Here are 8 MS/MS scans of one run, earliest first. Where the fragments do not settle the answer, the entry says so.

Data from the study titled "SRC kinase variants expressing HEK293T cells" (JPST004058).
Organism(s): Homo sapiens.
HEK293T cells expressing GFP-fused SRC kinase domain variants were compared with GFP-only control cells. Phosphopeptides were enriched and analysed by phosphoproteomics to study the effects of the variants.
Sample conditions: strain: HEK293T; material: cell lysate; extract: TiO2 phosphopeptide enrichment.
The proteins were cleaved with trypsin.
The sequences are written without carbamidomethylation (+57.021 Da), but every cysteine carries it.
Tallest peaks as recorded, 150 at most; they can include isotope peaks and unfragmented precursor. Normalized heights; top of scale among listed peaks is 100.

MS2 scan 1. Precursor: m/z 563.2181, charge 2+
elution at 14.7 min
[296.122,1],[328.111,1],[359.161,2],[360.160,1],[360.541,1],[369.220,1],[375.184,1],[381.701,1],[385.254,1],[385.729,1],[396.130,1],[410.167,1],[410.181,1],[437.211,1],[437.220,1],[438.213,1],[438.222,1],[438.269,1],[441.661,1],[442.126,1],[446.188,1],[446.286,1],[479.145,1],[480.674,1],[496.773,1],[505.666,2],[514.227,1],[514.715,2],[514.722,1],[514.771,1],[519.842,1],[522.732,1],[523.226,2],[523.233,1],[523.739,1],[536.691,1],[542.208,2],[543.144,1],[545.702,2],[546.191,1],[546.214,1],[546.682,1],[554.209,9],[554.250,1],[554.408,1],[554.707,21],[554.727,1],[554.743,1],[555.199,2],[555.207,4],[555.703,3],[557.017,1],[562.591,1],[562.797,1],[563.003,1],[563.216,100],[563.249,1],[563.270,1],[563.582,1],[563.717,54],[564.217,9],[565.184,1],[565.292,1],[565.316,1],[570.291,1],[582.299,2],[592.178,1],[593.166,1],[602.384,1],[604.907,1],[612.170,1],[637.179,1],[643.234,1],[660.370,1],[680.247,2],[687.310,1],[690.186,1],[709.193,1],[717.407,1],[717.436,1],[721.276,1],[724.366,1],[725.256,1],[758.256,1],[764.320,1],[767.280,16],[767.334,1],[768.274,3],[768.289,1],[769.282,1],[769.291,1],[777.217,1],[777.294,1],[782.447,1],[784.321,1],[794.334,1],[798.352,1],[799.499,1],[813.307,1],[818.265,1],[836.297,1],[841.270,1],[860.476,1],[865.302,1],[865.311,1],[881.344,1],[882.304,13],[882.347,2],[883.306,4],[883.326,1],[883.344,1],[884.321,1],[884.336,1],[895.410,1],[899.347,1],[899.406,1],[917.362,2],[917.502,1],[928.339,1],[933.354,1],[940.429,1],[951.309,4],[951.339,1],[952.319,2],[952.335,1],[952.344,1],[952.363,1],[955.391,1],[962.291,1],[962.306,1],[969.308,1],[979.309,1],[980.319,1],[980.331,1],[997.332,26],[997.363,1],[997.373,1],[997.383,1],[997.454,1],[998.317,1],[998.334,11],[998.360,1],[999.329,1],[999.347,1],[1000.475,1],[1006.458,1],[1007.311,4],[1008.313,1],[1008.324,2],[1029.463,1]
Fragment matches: 437.211 (y3 +FDR), 680.247 (y4 +Y[Phospho]), 767.280 (y5 +S), 882.304 (y6 +D), 441.661 (y6^2), 997.332 (y7 +D), 359.161 (b3 +KDD), 446.188 (b4 +S), 836.297 (b6 +Y[Phospho]F), 951.309 (b7 +D), 979.309 (y7-H2O), 980.319 (y7-NH3), 818.265 (b6-H2O), 514.227 (p-H3PO4^2), 554.209 (p-H2O^2), 554.707 (p-NH3^2), 563.216 (p^2), 593.166 (int DSY[Phospho]F), 360.160 (b3+i), 768.289 (y5+i), 883.306 (y6+i), 952.319 (b7+i)
Interpretation: KDDSY[Phospho]FDR [confident]
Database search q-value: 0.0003 | Stretches of unproven order: none

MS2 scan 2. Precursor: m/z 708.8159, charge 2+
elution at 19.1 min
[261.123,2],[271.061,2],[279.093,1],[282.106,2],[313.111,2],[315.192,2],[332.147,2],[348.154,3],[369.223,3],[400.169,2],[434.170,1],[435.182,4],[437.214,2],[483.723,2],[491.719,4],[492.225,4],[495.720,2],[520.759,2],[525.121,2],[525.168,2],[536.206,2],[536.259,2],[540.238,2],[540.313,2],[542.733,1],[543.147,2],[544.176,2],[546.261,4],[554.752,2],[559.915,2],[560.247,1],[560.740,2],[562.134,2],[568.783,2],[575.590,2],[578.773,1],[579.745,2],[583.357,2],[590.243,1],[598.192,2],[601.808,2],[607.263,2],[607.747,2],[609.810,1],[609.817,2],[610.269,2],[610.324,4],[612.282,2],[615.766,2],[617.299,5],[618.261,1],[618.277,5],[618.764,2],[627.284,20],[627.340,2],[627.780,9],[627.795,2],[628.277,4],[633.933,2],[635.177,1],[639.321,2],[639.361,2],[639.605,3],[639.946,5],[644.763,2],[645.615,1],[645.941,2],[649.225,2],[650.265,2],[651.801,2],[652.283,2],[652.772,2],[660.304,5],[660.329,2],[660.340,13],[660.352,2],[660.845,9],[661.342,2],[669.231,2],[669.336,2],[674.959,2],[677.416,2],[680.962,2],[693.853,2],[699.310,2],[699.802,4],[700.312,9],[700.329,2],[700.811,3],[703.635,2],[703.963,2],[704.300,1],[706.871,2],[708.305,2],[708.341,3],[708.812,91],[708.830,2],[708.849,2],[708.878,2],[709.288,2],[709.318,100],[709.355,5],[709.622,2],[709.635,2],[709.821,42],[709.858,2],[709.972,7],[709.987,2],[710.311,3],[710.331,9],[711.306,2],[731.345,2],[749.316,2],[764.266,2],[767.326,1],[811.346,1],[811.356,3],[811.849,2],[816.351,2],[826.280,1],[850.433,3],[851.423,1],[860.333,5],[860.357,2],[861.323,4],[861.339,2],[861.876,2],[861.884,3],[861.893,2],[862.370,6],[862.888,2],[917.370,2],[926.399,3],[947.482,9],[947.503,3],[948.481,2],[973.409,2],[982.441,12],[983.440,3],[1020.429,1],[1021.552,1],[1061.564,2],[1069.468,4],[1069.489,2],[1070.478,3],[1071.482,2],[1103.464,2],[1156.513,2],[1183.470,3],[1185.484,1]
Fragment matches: 982.441 (y8), 491.719 (y8^2), 1069.468 (y9 +S), 1156.513 (y10 +S), 627.284 (y11^2 +P), 261.123 (b2 +YP), 348.154 (b3 +S), 435.182 (b4 +S), 1183.470 (b10), 618.277 (y11-H2O^2), 618.764 (y11-NH3^2), 699.802 (p-H2O^2), 700.312 (p-NH3^2), 708.812 (p^2), 492.225 (y8^2+i), 627.780 (y11^2+i), 628.277 (y11^2+2i), 700.811 (p-NH3^2+i), 983.440 (y8+i), 1070.478 (y9+i), 1071.482 (y9+2i)
Interpretation: YPSSPY[Phospho]SAHISK [probable]
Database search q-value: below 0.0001 | Stretches of unproven order: P5-I10, S11-K12

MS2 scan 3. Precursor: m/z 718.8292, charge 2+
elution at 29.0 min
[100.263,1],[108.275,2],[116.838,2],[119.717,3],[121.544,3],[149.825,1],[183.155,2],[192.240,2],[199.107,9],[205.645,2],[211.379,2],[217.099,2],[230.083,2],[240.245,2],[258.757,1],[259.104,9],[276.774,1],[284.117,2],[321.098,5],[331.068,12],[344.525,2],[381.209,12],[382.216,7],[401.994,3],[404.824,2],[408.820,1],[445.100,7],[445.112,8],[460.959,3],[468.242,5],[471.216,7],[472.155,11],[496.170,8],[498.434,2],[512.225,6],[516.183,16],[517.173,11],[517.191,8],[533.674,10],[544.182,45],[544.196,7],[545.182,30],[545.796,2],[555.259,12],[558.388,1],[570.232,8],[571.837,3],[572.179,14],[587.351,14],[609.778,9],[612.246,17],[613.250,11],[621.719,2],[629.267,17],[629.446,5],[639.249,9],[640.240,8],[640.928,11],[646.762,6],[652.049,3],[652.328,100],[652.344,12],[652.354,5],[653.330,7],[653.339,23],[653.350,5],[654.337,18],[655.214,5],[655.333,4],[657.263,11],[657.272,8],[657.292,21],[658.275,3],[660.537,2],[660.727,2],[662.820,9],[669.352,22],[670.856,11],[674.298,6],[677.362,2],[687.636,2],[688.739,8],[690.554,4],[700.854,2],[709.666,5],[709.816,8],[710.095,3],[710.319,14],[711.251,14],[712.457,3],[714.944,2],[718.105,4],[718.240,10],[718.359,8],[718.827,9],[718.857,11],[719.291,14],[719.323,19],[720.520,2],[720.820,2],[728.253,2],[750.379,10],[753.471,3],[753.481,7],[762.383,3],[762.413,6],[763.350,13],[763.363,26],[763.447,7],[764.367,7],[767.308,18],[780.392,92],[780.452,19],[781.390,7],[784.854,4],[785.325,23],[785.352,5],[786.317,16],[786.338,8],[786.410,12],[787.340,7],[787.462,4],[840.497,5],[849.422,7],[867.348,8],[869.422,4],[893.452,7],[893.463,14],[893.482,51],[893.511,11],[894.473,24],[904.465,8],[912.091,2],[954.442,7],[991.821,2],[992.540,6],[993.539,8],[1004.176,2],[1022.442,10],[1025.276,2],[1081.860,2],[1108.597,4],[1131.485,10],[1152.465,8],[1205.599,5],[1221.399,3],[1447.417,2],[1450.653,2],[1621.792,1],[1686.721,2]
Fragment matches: 381.209 (y3 +FSK), 468.242 (y4 +S), 652.328 (y6 +PS), 780.392 (y7 +Q), 893.482 (y8 +I), 992.540 (y9 +V), 331.068 (b2 +Y[Phospho]S), 445.112 (b3 +N), 544.182 (b4 +V), 657.263 (b5 +I), 785.325 (b6 +Q), 762.383 (y7-H2O), 763.363 (y7-NH3), 639.249 (b5-H2O), 640.240 (b5-NH3), 767.308 (b6-H2O), 516.183 (a4), 629.267 (a5), 709.816 (p-H2O^2), 710.319 (p-NH3^2), 718.827 (p^2), 517.191 (a4+i), 545.182 (b4+i), 653.330 (y6+i), 764.367 (y7-NH3+i), 781.390 (y7+i), 993.539 (y9+i)
Interpretation: Y[Phospho]SNVIQPSSFSK [confident]
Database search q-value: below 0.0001 | Stretches of unproven order: Y1-S2, P7-S8, F10-K12

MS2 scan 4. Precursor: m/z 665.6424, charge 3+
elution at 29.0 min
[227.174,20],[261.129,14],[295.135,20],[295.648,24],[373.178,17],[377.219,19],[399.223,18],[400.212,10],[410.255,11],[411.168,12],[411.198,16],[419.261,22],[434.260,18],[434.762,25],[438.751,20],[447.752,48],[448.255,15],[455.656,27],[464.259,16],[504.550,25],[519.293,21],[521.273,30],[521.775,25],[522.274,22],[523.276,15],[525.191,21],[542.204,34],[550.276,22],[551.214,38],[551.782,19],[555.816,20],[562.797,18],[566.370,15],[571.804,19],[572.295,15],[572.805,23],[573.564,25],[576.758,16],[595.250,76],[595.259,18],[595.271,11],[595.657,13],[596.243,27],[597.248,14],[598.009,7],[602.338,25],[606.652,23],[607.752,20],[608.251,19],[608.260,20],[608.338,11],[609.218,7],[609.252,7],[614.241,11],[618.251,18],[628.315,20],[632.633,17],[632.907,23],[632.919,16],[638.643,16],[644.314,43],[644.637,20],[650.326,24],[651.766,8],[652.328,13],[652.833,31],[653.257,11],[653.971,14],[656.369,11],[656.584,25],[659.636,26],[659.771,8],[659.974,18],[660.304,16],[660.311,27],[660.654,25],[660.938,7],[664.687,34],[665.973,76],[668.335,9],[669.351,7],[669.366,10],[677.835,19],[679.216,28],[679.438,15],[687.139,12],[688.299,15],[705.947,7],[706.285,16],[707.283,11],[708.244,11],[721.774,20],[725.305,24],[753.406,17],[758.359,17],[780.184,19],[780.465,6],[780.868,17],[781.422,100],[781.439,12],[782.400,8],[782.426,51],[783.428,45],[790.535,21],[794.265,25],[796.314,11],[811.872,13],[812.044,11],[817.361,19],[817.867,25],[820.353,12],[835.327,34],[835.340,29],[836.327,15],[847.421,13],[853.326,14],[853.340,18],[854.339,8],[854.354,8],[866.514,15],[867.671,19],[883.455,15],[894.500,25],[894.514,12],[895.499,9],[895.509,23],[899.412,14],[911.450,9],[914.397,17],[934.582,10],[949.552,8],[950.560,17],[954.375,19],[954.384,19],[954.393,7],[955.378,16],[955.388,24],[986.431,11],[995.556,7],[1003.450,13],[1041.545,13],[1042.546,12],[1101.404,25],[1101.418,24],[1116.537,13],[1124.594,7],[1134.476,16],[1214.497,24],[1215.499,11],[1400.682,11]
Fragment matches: 411.168 (y3 +S[Phospho]PK), 595.250 (y5 +PS), 853.340 (y7 +EE), 954.384 (y8 +T), 1101.418 (y9 +M[Oxidation]), 551.214 (y9^2), 1214.497 (y10 +L), 607.752 (y10^2), 811.872 (y14^2), 373.178 (b3 +SER), 668.335 (b6 +PPT), 781.422 (b7 +I), 894.500 (b8 +L), 447.752 (b8^2), 1041.545 (b9 +M[Oxidation]), 521.273 (b9^2), 571.804 (b10^2 +T), 1400.682 (b12 +EE), 400.212 (y4-H3PO4), 706.285 (y6-H2O), 835.327 (y7-H2O), 1003.450 (y9-H3PO4), 542.204 (y9-H2O^2), 1116.537 (y10-H3PO4), 650.326 (b6-H2O), 438.751 (b8-H2O^2), 1124.594 (b10-H2O), 562.797 (b10-H2O^2), 866.514 (a8), 644.314 (p-CH4SO^3), 659.636 (p-H2O^3), 669.366 (int PPTILM[Oxidation]), 448.255 (b8^2+i), 521.775 (b9^2+i), 522.274 (b9^2+2i), 608.251 (y10^2+i), 659.974 (p-H2O^3+i), 660.304 (p-H2O^3+2i), 660.311 (p-H2O^3+2i), 707.283 (y6-H2O+i), 782.426 (b7+i), 783.428 (b7+2i), 836.327 (y7-H2O+i), 854.339 (y7+i), 895.499 (b8+i), 895.509 (b8+i), 1042.546 (b9+i), 1215.499 (y10+i)
Interpretation: SERPPTILM[Oxidation]TEEPSS[Phospho]PK [likely]; or SERPPTILM[Oxidation]TEEPS[Phospho]SPK [unlikely]
The site of the modification is ambiguous.

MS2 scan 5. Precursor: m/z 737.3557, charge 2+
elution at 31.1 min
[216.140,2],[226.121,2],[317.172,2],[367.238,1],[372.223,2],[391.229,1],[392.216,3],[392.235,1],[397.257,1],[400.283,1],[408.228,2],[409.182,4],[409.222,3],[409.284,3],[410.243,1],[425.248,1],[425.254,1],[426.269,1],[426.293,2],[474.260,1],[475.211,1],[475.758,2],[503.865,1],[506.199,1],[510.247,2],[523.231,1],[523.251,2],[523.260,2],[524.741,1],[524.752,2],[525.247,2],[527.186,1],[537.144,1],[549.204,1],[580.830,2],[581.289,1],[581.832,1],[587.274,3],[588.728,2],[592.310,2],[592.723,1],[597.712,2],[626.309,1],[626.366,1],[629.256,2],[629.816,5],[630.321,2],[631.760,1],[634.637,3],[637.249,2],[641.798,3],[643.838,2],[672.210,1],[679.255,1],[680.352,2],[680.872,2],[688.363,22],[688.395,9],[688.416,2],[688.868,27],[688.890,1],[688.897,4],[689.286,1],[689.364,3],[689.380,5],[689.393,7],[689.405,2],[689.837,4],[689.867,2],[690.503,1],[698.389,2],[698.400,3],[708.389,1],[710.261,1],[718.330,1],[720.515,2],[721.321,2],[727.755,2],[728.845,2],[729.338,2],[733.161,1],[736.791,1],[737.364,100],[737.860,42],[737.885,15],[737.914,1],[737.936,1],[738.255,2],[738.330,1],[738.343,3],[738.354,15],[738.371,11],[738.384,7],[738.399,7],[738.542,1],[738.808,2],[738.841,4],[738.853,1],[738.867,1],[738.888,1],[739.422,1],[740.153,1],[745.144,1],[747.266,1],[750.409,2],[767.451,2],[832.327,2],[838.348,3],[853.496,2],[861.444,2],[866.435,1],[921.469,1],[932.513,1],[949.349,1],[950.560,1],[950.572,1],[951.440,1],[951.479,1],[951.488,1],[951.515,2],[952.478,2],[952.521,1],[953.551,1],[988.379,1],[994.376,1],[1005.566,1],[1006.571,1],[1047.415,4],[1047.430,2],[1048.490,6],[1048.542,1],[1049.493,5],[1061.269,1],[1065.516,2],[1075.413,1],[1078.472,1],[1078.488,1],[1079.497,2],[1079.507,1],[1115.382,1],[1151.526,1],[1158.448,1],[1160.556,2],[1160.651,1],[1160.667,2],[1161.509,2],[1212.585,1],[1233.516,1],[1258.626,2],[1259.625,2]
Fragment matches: 392.216 (y4), 626.309 (y6 +FS), 951.479 (y9 +PDI), 1065.516 (y10 +N), 409.182 (b3 +KLS[Phospho]), 523.231 (b4 +N), 1048.490 (y10-NH3), 524.752 (y10-NH3^2), 425.248 (b4-H3PO4), 506.199 (b4-NH3), 750.409 (b7-H3PO4), 1151.526 (b10-H2O), 688.363 (p-H3PO4^2), 728.845 (p-NH3^2), 688.868 (p-H3PO4^2+i), 1049.493 (y10-NH3+i)
Interpretation: KLS[Phospho]NPDIFSSTGK [probable]
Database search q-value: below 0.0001 | Stretches of unproven order: K1-S3, P5-I7, F8-S9, S10-K13

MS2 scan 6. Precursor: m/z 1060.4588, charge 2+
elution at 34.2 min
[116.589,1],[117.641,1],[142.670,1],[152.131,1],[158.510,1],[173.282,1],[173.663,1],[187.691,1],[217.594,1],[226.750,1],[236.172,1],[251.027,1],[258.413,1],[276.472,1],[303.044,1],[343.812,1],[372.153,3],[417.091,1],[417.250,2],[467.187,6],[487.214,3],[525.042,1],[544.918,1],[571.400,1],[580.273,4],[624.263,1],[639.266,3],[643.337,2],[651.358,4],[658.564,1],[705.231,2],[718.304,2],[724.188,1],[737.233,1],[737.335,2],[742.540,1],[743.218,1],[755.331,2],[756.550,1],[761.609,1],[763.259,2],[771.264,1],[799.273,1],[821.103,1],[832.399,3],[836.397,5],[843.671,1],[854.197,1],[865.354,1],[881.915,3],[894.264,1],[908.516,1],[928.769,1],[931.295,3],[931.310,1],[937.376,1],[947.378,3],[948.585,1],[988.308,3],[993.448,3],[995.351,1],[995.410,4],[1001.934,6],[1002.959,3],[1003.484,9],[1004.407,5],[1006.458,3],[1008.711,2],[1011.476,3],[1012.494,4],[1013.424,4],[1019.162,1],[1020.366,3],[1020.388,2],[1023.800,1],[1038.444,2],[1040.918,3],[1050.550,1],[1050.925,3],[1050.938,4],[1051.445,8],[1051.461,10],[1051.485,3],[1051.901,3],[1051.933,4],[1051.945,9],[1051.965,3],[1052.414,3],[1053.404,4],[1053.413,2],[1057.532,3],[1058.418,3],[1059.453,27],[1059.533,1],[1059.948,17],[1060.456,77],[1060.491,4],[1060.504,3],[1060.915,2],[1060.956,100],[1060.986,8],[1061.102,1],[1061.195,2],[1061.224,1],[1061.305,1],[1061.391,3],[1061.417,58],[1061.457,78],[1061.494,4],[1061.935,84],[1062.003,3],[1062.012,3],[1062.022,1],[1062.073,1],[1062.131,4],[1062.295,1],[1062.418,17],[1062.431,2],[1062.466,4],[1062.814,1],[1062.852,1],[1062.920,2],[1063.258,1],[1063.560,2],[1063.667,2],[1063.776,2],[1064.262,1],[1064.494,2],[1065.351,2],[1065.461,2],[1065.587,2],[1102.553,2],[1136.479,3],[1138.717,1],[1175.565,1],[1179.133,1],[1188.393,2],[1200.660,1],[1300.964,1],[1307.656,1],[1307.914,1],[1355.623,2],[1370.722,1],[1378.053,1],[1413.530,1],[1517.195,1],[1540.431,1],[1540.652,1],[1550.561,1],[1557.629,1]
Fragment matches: 417.250 (y3 +ELR), 643.337 (y5 +PE), 1003.484 (y9), 1540.652 (y13), 467.187 (b4), 580.273 (b5 +L), 1355.623 (y12-H2O), 1011.476 (p-H3PO4^2), 1051.445 (p-H2O^2), 1060.456 (p^2)
Interpretation: EAEHLS[Phospho]SPWGESSPEELR [possible]; or EAEHLSS[Phospho]PWGESSPEELR [possible]
The site of the modification is ambiguous.

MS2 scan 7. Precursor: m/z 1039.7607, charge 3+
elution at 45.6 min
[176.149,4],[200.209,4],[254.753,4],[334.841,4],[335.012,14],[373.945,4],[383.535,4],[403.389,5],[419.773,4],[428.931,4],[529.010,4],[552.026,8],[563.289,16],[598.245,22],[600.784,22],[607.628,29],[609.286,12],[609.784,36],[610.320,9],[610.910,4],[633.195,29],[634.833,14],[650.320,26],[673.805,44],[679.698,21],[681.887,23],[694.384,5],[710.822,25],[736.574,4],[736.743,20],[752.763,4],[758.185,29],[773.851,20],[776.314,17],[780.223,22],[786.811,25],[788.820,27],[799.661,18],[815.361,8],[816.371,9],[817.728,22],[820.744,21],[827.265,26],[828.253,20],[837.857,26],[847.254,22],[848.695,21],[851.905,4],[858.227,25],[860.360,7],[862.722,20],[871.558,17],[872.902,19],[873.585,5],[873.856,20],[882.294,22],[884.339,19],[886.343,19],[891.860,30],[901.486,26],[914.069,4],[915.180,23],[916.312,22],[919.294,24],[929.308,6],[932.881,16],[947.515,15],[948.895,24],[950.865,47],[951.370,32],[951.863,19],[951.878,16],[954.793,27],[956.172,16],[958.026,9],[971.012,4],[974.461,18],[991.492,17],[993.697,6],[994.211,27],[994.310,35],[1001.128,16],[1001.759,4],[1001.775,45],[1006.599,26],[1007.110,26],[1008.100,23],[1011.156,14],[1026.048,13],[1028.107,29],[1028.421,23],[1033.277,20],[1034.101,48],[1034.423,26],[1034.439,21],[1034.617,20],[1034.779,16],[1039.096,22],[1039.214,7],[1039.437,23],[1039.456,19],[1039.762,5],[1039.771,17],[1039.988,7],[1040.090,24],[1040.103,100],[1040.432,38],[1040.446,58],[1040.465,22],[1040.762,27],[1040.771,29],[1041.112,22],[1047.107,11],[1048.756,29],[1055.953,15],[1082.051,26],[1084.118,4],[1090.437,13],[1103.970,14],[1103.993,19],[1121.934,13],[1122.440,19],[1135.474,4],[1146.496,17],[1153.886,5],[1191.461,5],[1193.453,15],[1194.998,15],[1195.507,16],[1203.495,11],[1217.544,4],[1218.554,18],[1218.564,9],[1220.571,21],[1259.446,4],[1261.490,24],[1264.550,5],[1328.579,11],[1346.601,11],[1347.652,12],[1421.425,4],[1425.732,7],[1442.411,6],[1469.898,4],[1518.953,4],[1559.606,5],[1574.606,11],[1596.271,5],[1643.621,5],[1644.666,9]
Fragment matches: 609.286 (y11^2), 1346.601 (y12 +E), 673.805 (y12^2), 1643.621 (b16), 1328.579 (y12-H2O), 815.361 (y15-NH3^2), 1039.762 (p^3)
Interpretation: AIGSGESET[Phospho]PPST[Phospho]PTAQEPSSSGGFEFFR [unlikely]; or AIGSGES[Phospho]ET[Phospho]PPSTPTAQEPSSSGGFEFFR [unlikely]; or AIGS[Phospho]GESET[Phospho]PPSTPTAQEPSSSGGFEFFR [unlikely]; or S[Phospho]SGANTSKDRPHASGTDGDESEEDPPEHK [unlikely]

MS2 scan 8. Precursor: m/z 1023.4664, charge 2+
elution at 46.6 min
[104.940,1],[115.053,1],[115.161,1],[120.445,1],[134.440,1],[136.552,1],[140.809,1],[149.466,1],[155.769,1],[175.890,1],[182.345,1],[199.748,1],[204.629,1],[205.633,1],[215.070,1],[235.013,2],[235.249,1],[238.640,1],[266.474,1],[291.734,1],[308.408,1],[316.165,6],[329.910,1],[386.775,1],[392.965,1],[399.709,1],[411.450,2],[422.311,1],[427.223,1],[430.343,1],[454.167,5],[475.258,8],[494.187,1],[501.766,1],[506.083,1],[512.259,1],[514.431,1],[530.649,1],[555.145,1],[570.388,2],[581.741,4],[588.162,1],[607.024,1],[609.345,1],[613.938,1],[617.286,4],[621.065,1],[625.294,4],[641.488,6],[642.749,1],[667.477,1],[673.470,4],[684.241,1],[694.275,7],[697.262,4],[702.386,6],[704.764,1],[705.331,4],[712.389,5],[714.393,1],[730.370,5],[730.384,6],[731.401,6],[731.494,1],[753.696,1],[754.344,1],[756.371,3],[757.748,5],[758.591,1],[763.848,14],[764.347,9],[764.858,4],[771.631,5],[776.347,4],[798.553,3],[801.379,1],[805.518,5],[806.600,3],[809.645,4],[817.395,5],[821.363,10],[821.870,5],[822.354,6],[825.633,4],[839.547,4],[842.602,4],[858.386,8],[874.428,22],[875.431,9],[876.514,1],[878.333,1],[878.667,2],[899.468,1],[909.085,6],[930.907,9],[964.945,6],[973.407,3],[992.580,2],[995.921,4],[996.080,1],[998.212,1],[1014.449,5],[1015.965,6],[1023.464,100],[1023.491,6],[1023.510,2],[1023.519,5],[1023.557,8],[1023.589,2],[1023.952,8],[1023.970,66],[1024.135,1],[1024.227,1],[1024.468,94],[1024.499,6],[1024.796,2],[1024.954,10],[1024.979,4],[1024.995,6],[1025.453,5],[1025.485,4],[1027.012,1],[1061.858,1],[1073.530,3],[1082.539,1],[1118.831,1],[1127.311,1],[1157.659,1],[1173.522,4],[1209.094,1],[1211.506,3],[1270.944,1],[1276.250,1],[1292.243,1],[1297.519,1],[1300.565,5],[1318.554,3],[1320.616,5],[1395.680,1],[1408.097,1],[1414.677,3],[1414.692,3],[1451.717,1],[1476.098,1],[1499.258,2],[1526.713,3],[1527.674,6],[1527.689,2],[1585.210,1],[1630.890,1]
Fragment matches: 817.395 (y7), 874.428 (y8 +G), 1073.530 (y10 +QA), 1526.713 (y13 +PIY[Phospho]), 763.848 (y13^2), 821.363 (y14^2 +D), 617.286 (b6), 730.384 (b7 +I), 973.407 (b8 +Y[Phospho]), 964.945 (y17-H2O^2), 316.165 (b3-H2O), 1211.506 (b11-H2O), 702.386 (a7), 1014.449 (p-H2O^2), 1023.464 (p^2), 764.347 (y13^2+i), 821.870 (y14^2+i), 875.431 (y8+i)
Interpretation: VSFADPIY[Phospho]QAGLADDIDR [probable]
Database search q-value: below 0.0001 | Stretches of unproven order: V1-A4, Q9-A10, L12-R18